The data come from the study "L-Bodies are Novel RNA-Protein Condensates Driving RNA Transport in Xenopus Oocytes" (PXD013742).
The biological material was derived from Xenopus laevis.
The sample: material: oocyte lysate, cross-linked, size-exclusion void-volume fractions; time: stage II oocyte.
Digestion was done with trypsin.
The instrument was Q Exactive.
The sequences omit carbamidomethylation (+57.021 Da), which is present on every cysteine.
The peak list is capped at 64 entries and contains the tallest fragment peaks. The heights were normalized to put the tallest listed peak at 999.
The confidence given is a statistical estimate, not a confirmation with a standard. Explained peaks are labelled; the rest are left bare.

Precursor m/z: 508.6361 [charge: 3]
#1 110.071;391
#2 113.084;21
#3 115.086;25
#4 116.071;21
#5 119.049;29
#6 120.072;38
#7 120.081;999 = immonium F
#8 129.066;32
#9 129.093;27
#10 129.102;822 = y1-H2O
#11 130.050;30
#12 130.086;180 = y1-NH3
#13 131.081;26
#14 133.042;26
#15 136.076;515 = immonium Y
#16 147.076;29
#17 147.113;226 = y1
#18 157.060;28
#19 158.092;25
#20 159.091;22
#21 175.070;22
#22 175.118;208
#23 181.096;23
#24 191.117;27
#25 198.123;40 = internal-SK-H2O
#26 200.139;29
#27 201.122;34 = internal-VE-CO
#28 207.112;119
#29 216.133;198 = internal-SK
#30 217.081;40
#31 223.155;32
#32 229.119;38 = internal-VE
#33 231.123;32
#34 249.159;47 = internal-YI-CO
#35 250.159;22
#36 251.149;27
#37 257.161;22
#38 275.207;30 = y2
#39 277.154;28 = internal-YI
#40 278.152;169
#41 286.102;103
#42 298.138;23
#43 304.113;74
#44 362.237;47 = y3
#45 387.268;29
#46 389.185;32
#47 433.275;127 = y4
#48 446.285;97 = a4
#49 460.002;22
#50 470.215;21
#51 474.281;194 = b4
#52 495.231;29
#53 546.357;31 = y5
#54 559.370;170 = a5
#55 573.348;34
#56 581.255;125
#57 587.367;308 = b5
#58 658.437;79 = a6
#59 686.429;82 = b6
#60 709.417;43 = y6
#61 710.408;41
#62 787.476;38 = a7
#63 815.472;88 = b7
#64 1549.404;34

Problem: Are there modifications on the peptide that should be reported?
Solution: Nope.

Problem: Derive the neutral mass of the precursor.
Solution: 1522.886 Da, the result of (m/z minus 1.00728) times 3.

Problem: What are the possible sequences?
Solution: RLGFLVEYIASKK
Match probability: 0.99

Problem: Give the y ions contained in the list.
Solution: y1, y2, y3, y4, y5 and y6.